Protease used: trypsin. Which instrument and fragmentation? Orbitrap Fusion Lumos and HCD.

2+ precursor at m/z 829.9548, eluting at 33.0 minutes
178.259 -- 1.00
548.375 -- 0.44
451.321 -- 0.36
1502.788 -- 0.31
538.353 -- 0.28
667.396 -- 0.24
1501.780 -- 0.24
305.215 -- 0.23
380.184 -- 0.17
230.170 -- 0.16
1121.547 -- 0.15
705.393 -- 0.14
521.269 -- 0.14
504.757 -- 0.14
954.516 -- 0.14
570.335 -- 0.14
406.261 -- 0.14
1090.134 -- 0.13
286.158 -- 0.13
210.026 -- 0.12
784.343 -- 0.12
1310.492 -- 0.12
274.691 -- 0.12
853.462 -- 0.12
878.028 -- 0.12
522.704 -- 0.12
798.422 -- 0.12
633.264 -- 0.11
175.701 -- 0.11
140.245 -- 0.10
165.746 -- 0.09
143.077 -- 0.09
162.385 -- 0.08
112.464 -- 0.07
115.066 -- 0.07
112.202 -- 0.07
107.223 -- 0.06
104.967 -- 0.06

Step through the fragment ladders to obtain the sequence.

For the precursor at m/z 829.9548 in charge state 2+, the neutral mass is 1657.895 Da.

In the y series, reading runs from the C-terminus and begins at water plus a proton (19.018):
y1 451.321: +432.303 = K(+304.21)
y2 538.353: +87.032 = S
y3 667.396: +129.043 = E
y4 853.462: +186.066 = W
y5 954.516: +101.054 = T
From the last y ion to the intact peptide (MH+): 704.39 = residues not identified by this step

b series read N-terminus first; origin at a proton (1.007):
b1 406.261: +405.254 = T with the terminal +304.21
b? 705.393: +299.132 = residues not identified by this step
b? 1121.547: +416.154 = residues not identified by this step
From the final b ion to the full peptide (MH+, water subtracted): 519.34 = maybe K(+304.21) + S; order not shown

What the steps support is (tmtpro)-T<299.132>TWESK(tmtpro); they leave the rest open.

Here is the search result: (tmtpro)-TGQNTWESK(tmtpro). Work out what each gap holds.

GQN accounts for the 299.132 gap (calc. 299.123).
Its calculated mass is 1657.892 Da, and the precursor gives 1657.895.

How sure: 99%
Peak assignments: y1 = 451.321 | y2 = 538.353 | y3 = 667.396 | y4 = 853.462 | y5 = 954.516 | b1 = 406.261 | b4 = 705.393 | b7 = 1121.547 | intact tag = 305.215